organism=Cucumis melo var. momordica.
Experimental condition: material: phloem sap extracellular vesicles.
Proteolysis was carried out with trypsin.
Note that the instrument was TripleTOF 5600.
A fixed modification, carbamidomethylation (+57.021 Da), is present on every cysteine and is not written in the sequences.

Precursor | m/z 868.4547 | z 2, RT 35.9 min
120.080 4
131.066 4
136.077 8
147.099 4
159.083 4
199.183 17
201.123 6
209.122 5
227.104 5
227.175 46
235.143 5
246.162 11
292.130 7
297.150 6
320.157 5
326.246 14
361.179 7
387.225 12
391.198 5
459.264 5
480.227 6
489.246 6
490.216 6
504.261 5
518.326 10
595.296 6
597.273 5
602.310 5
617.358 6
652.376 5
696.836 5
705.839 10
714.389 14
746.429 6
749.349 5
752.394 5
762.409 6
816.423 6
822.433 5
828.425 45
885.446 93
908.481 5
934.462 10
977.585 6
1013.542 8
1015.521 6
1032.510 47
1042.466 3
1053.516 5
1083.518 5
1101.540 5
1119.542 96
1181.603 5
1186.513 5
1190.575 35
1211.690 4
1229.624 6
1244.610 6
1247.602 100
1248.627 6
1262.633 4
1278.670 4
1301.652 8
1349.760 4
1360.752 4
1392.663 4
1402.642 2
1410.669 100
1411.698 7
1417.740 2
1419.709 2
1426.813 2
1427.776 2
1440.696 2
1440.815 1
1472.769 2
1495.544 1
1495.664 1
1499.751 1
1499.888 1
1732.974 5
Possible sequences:
#1 ILVYGASFGPELQDAR (confidence 99%)
Mods: none | Explained intensity: 70% | Backbone bonds with an ion: 10 of 15 | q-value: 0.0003 | Protein: Glutathione reductase (E5676_scaffold434G002600, A0A5A7U178) | Residues: 80-95 | Order not shown by the fragments: P10-L12, D14-R16
Peak labels: 120.080 [F immonium]; 136.077 [Y immonium]; 199.183 [a2]; 227.104 [internal-PE]; 227.175 [b2]; 292.130 [internal-YGA]; 326.246 [b3]; 361.179 [y3]; 391.198 [internal-VYGA]; 489.246 [y4]; 617.358 [b6]; 696.836 [y13-H2O++]; 705.839 [y13++]; 828.425 [y7]; 885.446 [y8]; 908.481 [b9]; 1032.510 [y9]; 1101.540 [y10-H2O]; 1119.542 [y10]; 1190.575 [y11]; 1247.602 [y12]; 1392.663 [y13-H2O]; 1410.669 [y13]; 1472.769 [b14-H2O]